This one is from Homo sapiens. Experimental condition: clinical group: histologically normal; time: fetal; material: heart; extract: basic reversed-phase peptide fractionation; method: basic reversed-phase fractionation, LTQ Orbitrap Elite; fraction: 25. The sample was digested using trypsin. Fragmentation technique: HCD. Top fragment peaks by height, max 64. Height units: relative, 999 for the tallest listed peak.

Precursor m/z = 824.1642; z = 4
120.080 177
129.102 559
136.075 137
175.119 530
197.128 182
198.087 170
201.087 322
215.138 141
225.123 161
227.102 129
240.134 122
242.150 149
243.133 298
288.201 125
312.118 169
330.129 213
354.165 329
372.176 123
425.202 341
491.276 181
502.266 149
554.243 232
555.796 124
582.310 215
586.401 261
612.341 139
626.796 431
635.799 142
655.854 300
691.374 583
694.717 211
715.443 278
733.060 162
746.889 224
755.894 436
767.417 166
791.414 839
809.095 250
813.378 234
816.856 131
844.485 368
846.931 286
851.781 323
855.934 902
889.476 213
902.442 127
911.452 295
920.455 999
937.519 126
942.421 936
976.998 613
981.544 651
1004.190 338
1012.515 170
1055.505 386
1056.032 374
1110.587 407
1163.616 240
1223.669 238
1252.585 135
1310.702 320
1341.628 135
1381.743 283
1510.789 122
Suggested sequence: (-17.03)-QLEAEKMELQSALEEAEASLEHEEGKILR
Conf.: 0.99
Other candidates: none close
Elemental formula: C140H229N37O52S
Calculated mass: 3292.6133 Da
Explained intensity: 80%
Bonds covered: 24 of 28
Source protein: Myosin-7 (MYH7, P12883)
Order taken from the database: Q1-L2, K6-M7, G25-I27
Peak assignments:
120.080 177 none
129.102 559 none
136.075 137 none
175.119 530 y1+
197.128 182 a2+
198.087 170 none
201.087 322 internal-EA
215.138 141 internal-LE-CO
225.123 161 b2+
227.102 129 none
240.134 122 none
242.150 149 internal-LQ
243.133 298 internal-LE
288.201 125 y2+
312.118 169 internal-EAE-H2O
330.129 213 internal-EAE
354.165 329 b3+
372.176 123 internal-LEE
425.202 341 b4+
491.276 181 y8++
502.266 149 internal-KMEL
554.243 232 b5+
555.796 124 y9++
582.310 215 none
586.401 261 y5+
612.341 139 y10++
626.796 431 b11-H2O++
635.799 142 b11++
655.854 300 y11++
691.374 583 y12++
694.717 211 none
715.443 278 y6+
733.060 162 none
746.889 224 y13-H2O++
755.894 436 y13++
767.417 166 none
791.414 839 y14++
809.095 250 none
813.378 234 b7+
816.856 131 none
844.485 368 y7+
846.931 286 y15-H2O++
851.781 323 none
855.934 902 y15++
889.476 213 none
902.442 127 none
911.452 295 y16-H2O++
920.455 999 y16++
937.519 126 none
942.421 936 b8+
976.998 613 y17++
981.544 651 y8+
1004.190 338 none
1012.515 170 y18++
1055.505 386 b9+
1056.032 374 y19++
1110.587 407 y9+
1163.616 240 none
1223.669 238 y10+
1252.585 135 b11-H2O+
1310.702 320 y11+
1341.628 135 b12+
1381.743 283 y12+
1510.789 122 y13+